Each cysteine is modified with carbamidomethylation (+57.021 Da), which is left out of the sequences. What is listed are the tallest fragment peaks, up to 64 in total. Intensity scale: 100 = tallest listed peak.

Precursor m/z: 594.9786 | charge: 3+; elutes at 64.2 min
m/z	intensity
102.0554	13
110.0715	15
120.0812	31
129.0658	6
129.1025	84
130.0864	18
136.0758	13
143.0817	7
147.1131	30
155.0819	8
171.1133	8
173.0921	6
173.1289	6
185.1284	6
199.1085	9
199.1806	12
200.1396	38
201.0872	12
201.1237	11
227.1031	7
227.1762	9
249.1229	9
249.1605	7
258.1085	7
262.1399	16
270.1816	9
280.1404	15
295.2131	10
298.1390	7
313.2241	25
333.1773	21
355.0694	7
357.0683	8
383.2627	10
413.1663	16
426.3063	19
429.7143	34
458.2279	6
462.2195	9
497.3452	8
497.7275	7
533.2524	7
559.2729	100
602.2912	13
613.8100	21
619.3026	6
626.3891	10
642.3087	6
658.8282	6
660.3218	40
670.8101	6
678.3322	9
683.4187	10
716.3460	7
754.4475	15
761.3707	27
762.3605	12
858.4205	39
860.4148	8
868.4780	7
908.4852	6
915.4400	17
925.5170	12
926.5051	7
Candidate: AKIIAEGANGPTTPEADK
Match probability: 99%
Runners-up: n/a
Calculated mass: 1781.9159 Da
Matched intensity: 74%
Cleavages seen: 15 of 17
Precursor neutral mass: 1781.914 Da
What each peak is: 559.2729 [y(5)]; 129.1025 [y(1)-18]; 660.3218 [y(6)]; 858.4205 [y(8)]; 200.1396 [b(2)]; 429.7143 [y(8)^2]; 147.1131 [y(1)]; 761.3707 [y(7)]; 313.2241 [b(3)]; 333.1773 [y(3)]; 426.3063 [b(4)]; 130.0864 [y(1)-17]; 915.4400 [y(9)]; 413.1663 [int PEAD]; 262.1399 [y(2)]; 754.4475 [b(8)]; 280.1404 [y(5)^2]; 102.0554 [immonium E]; 201.0872 [int AE]; 925.5170 [b(10)]; 199.1806 [int II-28]; 626.3891 [b(6)]; 295.2131 [b(3)-18]; 199.1085 [int PT]; 462.2195 [y(4)]; 227.1762 [int II]; 155.0819 [int GP]; 171.1133 [int PT-28]; 497.3452 [b(5)]; 258.1085 [int AEG]; 227.1031 [int PE]; 298.1390 [int PEA]; 458.2279 [y(9)^2]; 185.1284 [int IA]; 173.0921 [int AE-28]; 908.4852 [b(10)-17]; 129.0658 [int GA]; 642.3087 [y(6)-18]

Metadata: Sample organism: Homo sapiens. Recorded for this sample: method: Q Exactive, LC-MS/MS. The protease used was trypsin. Fragmentation type: HCD.